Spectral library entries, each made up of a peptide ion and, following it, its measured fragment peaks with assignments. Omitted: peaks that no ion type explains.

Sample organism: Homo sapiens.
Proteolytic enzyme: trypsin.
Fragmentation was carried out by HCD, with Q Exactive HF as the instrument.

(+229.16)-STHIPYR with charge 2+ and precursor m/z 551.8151
110.072; 70% <imm(H)>
112.087; 9% <imm(R-NH3)>
136.076; 23% <imm(Y)>
158.093; 18% <y_1-NH3>
175.119; 61% <y_1>
211.144; 5% <int(IP)>
223.155; 4% <int(HI-CO)>
230.170; 100% <intact tag>
233.129; 23% <int(PY-CO)>
239.114; 8% <int(TH)>
251.150; 5% <int(HI)>
261.123; 9% <int(PY)>
289.207; 5% <a_1>
317.202; 12% <b_1>
321.156; 17% <y_2-NH3>
352.198; 5% <int(THI)>
374.224; 4% <b_5-H2O++>
390.255; 6% <a_2>
400.240; 5% <b_2-H2O>
418.209; 23% <y_3-NH3>
418.250; 24% <b_2>
435.235; 25% <y_3>
527.314; 29% <a_3>
537.299; 6% <b_3-H2O>
548.319; 4% <y_4>
555.309; 59% <b_3>
640.398; 8% <a_4>
668.392; 11% <b_4>
685.377; 7% <y_5>
786.424; 6% <y_6>
Estimated confidence: 95%

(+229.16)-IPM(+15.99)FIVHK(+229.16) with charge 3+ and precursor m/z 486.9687
110.072; 54% <imm(H)>
120.081; 79% <imm(F)>
230.170; 97% <intact tag>
237.135; 6% <int(VH)>
245.095; 12% <int(PM(+15.99))>
257.171; 46% <y_2++>
306.705; 3% <y_3++>
315.259; 29% <a_1>
343.254; 100% <b_1>
359.249; 3% <y_1-NH3>
376.276; 88% <y_1>
392.164; 6% <int(PM(+15.99)F)>
440.307; 7% <b_2>
495.324; 5% <y_2-H2O>
513.335; 65% <y_2>
523.344; 37% <b_3-CH4SO>
587.343; 37% <b_3>
612.403; 32% <y_3>
670.412; 34% <b_4-CH4SO>
706.416; 12% <a_4>
725.487; 4% <y_4>
734.411; 15% <b_4>
783.497; 9% <b_5-CH4SO>
Estimated confidence: 99%